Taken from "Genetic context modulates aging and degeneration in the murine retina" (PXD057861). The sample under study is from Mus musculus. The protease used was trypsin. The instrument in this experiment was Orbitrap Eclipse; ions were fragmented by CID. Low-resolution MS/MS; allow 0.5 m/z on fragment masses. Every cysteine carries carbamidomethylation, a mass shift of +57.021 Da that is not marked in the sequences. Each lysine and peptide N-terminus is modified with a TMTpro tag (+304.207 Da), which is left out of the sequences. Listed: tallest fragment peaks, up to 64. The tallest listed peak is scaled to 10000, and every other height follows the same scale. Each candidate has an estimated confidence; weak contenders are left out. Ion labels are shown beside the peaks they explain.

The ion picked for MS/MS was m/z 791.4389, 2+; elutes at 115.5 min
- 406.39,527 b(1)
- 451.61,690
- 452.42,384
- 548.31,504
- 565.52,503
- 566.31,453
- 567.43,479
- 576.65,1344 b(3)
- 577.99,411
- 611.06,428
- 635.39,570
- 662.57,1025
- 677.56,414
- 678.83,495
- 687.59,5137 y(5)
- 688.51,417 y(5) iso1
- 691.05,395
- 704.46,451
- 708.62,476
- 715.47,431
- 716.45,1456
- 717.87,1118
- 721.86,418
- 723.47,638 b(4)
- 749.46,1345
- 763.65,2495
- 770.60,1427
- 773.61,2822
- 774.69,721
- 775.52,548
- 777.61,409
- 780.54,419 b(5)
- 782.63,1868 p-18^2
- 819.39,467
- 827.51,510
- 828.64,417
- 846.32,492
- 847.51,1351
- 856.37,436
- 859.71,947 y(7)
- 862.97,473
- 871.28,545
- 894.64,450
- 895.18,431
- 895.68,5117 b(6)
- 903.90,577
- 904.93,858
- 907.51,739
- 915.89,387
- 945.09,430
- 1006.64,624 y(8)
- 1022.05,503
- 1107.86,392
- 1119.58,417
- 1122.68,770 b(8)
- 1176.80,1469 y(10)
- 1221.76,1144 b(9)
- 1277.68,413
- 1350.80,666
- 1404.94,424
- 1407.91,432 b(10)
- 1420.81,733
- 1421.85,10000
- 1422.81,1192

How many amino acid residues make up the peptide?
11 amino acid residues.

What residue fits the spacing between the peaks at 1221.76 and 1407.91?
The spacing comes out at 186.15. That corresponds to tryptophan (W), residue mass 186.08.

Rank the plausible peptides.
TGLFGDLNVWR
Assignment confidence: 0.99

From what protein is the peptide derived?
Rhodopsin kinase GRK1 (Grk1, Q9WVL4), residues 525 to 535.